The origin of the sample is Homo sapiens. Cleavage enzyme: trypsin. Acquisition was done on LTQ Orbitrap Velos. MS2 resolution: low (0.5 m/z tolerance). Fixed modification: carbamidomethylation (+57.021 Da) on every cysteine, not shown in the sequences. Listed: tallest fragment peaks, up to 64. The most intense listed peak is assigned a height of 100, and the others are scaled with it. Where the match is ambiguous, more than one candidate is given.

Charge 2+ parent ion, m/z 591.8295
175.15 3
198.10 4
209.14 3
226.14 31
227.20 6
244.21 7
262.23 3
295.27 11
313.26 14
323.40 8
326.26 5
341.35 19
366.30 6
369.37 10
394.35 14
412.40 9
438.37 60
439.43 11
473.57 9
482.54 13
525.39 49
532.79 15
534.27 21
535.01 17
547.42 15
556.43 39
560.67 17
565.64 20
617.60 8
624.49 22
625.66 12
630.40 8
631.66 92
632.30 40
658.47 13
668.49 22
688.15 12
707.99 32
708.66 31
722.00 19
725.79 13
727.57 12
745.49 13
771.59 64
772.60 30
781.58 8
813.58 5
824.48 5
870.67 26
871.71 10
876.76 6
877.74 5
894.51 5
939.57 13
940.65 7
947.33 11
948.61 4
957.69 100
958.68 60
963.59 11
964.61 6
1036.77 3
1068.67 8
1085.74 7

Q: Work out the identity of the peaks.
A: y9 at 957.69, y7 at 771.59, y9 M+1 at 958.68, y4 at 438.37, y5 at 525.39, b2 at 226.14, y7 M+1 at 772.60, y8 at 870.67, y6 at 624.49, y3 at 341.35, b3 at 313.26, b4-H2O at 394.35, b7 at 745.49, b6 at 658.47, b9 at 939.57, b7-H2O at 727.57, y6 M+1 at 625.66, y4 M+1 at 439.43, b3-H2O at 295.27, y8 M+1 at 871.71, b4 at 412.40, y3-H2O at 323.40, y10-NH3 at 1068.67, a6 at 630.40, y10 at 1085.74, y2 at 244.21, b8-H2O at 824.48, a2 at 198.10, b2-NH3 at 209.14, b10 at 1036.77

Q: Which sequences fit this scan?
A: PQSVFVSPPPK, probability 0.99